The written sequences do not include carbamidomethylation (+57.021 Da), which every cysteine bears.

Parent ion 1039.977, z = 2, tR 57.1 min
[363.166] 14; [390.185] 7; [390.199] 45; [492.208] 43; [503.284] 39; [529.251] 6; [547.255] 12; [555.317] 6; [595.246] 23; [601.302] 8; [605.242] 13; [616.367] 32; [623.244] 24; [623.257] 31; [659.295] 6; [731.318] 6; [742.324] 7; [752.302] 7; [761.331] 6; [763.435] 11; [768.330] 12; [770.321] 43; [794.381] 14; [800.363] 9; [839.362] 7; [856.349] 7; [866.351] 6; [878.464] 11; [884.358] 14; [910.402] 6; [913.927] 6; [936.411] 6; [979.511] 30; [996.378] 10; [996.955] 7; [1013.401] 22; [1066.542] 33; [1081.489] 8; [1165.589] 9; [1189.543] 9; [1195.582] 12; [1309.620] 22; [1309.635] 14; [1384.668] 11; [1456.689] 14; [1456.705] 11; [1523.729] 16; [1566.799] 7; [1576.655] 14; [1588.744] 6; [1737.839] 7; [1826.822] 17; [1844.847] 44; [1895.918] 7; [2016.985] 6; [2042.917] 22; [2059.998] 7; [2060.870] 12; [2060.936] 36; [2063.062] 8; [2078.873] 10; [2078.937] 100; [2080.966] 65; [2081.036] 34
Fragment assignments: y3 at 390.199 | y4 at 503.284 | y5 at 616.367 | y6 at 763.435 | y7 at 878.464 | y8 at 979.511 | y9 at 1066.542 | y10 at 1195.582 | y11 at 1309.620 | y12 at 1456.689 | y13++ at 794.381 | y15 at 1844.847 | b3 at 363.166 | b4 at 492.208 | b5 at 623.244 | b6 at 770.321 | b7 at 884.358 | b8 at 1013.401 | b13 at 1576.655 | y15-H2O at 1826.822 | y15-H2O++ at 913.927 | b5-H2O at 605.242 | b6-H2O at 752.302 | b7-H2O at 866.351 | b8-NH3 at 996.378 | a6 at 742.324 | prec at 2078.937
Best candidate: SFQEMFNESTDFIINEK - 99%
Molecular formula: C92H135N21O32S
Calculated monoisotopic mass: 2077.9303 Da
Cleavages seen: 13 of 16
Observed mass: 2077.939 Da
Residues the ladder does not order: S1-F2, N15-K17

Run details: Organism of origin: Chryseobacterium nematophagum. Conditions of this sample: material: culture supernatant (secreted proteins); time: overnight culture; extract: TCA precipitation. Proteolytic enzyme: trypsin. The experiment used timsTOF HT as its mass spectrometer.